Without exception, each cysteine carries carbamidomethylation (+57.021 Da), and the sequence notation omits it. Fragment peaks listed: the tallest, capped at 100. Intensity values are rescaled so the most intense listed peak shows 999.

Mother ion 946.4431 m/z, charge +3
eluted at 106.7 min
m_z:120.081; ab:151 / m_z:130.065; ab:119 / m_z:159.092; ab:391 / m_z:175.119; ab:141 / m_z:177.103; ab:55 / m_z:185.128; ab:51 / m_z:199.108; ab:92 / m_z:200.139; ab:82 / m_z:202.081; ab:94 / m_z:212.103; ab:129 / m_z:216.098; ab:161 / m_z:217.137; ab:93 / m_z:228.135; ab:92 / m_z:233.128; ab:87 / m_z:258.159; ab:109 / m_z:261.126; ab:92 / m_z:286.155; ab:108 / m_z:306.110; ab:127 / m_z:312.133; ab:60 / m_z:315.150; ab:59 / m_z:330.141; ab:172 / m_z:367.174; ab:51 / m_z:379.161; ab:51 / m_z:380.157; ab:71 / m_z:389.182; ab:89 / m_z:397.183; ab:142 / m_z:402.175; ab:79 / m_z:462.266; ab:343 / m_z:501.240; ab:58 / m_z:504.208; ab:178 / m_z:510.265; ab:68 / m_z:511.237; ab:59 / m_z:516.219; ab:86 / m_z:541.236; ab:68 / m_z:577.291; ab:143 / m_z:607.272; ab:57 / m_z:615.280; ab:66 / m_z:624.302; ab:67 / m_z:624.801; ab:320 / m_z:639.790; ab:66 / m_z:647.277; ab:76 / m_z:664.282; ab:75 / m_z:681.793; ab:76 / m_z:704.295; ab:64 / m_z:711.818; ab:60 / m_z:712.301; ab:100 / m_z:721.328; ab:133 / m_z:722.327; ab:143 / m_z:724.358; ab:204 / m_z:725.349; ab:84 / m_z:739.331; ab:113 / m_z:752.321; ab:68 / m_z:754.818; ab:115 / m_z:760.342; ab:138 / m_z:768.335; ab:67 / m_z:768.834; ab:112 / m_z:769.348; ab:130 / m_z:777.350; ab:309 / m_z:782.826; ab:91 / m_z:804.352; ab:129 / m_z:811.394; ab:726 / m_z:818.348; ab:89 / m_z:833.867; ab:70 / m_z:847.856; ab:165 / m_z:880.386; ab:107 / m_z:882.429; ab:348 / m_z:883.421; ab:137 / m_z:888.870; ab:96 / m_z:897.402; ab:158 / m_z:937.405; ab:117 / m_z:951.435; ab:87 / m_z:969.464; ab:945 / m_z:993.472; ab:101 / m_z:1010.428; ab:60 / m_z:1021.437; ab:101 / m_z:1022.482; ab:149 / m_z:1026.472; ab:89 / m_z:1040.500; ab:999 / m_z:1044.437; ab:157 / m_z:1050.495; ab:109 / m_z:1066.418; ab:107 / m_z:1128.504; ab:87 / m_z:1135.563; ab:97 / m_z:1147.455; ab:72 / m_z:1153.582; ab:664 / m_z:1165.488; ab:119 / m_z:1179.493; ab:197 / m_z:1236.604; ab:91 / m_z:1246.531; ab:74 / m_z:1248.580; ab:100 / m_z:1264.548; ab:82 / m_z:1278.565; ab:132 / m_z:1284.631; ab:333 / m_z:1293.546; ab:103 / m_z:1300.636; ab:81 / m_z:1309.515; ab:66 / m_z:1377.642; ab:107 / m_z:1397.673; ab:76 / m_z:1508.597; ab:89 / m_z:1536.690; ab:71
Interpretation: W[+31.9898]SPTGPGTNNPNANLMLASASFDSTVR
Probability correct: 0.85
Could also be: something else - 0.15
Modifications: dioxidation on W1 | Monoisotopic mass: 2836.3086 Da | Precursor error: -0.4 ppm | Matched intensity: 49% | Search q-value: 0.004 | Taxon: Mus musculus | Observed mass: 2836.307 Da
Peaks accounted for:
| m/z | ion |
|---|---|
| 1040.500 | y(10) |
| 969.464 | y(9) |
| 811.394 | y(7) |
| 1153.582 | y(11) |
| 159.092 | imm. W |
| 882.429 | y(8) |
| 462.266 | y(4) |
| 1284.631 | y(12) |
| 724.358 | y(6) |
| 504.208 | b(4) |
| 330.141 | internal-TNN |
| 216.098 | internal-TN |
| 1044.437 | b(10) |
| 120.081 | imm. F |
| 1022.482 | y(10)-18 |
| 577.291 | y(5) |
| 397.183 | internal-NPNA |
| 175.119 | y(1) |
| 212.103 | internal-NP |
| 306.110 | b(2) |
| 1135.563 | y(11)-18 |
| 228.135 | internal-NL |
| 199.108 | internal-PT |
| 200.139 | internal-NL-28 |
| 510.265 | internal-PNANL |
| 185.128 | internal-LA |

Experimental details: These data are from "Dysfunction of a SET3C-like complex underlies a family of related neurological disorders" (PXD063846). Sampled organism(s): Mus musculus. Conditions of this sample: strain: Flp-In T-REx 293; material: cells; genotype: TBLR1 knockout; treatment: bait: wild-type TBLR1-mCherry. enzyme=trypsin. Fragment ions were generated by HCD.